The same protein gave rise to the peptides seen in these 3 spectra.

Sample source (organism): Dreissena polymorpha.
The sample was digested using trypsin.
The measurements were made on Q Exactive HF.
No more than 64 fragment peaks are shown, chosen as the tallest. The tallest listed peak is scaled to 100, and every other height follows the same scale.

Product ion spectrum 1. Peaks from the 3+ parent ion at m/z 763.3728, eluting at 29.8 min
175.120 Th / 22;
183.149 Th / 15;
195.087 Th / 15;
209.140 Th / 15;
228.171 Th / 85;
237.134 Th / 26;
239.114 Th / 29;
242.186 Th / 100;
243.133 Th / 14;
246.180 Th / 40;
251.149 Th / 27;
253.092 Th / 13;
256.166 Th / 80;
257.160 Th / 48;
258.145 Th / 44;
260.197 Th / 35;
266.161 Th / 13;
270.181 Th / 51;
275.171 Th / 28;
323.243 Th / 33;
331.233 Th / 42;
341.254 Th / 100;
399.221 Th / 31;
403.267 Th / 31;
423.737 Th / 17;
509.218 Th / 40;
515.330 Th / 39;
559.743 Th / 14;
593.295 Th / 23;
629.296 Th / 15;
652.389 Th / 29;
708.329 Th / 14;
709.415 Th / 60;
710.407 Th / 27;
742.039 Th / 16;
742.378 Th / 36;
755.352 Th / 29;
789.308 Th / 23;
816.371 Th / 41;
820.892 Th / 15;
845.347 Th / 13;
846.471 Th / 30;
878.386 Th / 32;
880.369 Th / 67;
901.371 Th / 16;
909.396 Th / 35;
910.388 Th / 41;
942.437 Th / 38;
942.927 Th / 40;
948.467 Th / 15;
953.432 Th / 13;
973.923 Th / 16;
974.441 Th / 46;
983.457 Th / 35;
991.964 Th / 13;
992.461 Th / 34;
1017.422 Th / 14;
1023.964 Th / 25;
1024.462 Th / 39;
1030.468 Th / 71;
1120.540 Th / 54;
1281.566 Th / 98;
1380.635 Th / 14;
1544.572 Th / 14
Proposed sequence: IKVKLESQEDTHGDDM(ox)DALK
Conf.: firm
Peak labels:
mz,ion
242.186,b2
260.197,y2
323.243,b3-18
331.233,y3
341.254,b3
509.218,y9^2
559.743,y10^2
593.295,y5
708.329,y6
742.039,p-64^3
742.378,p-64^3+i
816.371,y8-64
878.386,y16-64^2
880.369,y8
901.371,y16-18^2
910.388,y16^2
942.437,y17-64^2
953.432,y9-64
974.441,y17^2
991.964,y18-64^2
1017.422,y9
1023.964,y18^2
1024.462,y18^2+i

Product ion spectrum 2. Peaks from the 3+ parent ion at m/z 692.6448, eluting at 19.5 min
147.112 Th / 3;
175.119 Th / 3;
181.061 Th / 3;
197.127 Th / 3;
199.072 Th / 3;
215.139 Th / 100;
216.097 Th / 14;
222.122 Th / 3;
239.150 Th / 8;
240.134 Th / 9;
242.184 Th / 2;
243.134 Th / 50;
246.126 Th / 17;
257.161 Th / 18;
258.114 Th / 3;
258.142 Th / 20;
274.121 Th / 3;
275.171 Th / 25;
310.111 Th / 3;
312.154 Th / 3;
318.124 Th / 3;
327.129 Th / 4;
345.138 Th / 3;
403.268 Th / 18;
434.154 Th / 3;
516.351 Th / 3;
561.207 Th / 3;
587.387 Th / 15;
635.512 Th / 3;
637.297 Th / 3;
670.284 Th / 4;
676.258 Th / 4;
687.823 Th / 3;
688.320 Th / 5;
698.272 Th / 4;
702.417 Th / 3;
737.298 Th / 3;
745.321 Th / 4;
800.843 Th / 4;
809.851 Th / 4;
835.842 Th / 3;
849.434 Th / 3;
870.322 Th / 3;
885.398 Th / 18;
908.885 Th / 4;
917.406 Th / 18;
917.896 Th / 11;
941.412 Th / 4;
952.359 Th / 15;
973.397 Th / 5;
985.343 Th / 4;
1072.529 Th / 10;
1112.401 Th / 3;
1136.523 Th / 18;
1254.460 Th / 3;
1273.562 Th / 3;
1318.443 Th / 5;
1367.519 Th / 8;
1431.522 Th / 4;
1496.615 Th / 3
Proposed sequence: LESQEDTHGDDM(ox)DALKQK
Conf.: firm
Peak labels:
mz,ion
147.112,y1
215.139,a2
216.097,int(SQ)
242.184,int(LK)
243.134,b2
257.161,y2-18
258.142,y2-17
275.171,y2
310.111,int(HGD)
312.154,b3-18
327.129,int(ESQ-18)
345.138,int(ESQ)
403.268,y3
516.351,y4
587.387,y5
637.297,y11^2
687.823,y12^2
702.417,y6
745.321,y13^2
800.843,y14-18^2
809.851,y14^2
849.434,y7
885.398,y16-64^2
908.885,y16-17^2
917.406,y16^2
973.397,y17-17^2
1072.529,y10-64
1136.523,y10
1273.562,y11

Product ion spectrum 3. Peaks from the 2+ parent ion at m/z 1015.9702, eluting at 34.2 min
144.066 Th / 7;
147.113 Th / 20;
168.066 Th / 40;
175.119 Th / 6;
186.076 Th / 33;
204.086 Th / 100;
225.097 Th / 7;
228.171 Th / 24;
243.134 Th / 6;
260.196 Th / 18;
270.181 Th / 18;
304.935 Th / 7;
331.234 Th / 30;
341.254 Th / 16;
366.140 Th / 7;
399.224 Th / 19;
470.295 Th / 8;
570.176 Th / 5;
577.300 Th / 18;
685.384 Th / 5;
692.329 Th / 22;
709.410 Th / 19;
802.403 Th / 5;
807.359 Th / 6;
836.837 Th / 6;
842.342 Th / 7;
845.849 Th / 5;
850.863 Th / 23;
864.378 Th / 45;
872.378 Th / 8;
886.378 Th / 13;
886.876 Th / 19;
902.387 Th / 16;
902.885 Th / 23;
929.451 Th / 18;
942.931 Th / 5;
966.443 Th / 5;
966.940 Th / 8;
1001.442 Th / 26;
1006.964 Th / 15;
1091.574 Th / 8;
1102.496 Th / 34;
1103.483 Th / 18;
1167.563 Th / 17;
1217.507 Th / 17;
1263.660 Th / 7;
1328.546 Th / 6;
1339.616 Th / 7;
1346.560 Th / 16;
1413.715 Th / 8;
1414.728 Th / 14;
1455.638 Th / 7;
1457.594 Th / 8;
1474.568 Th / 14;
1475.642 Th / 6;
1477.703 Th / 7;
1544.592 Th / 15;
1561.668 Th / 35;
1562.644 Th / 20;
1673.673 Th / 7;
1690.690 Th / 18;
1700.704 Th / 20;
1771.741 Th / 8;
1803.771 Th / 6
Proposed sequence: VKLESQEDTHGDDMDALK
Conf.: firm
Peak labels:
mz,ion
147.113,y1
228.171,b2
243.134,int(LE)
260.196,y2
331.234,y3
341.254,b3
470.295,b4
577.300,y5
685.384,b6
692.329,y6
807.359,y7
836.837,y15-18^2
842.342,b15-17^2
845.849,y15^2
850.863,b15^2
864.378,y8
886.378,b16^2
886.876,b16^2+i
902.387,y16^2
902.885,y16^2+i
929.451,b8
942.931,b17^2
966.443,y17^2
966.940,y17^2+i
1001.442,y9
1006.964,p-18^2
1102.496,y10
1167.563,b10
1217.507,y11
1328.546,y12-18
1339.616,b12
1346.560,y12
1457.594,y13-17
1544.592,y14-17
1561.668,y14
1673.673,y15-17
1690.690,y15
1700.704,b15
1771.741,b16
1803.771,y16

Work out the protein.
Superoxide dismutase copper/zinc binding domain-containing protein (DPMN_117744, A0A9D4JL19).

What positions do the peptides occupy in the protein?
IKVKLESQEDTHGDDMDALK (34-53), VKLESQEDTHGDDMDALK (36-53), LESQEDTHGDDMDALKQK (38-55).

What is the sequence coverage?
8% of the protein: 22 of 268 residues.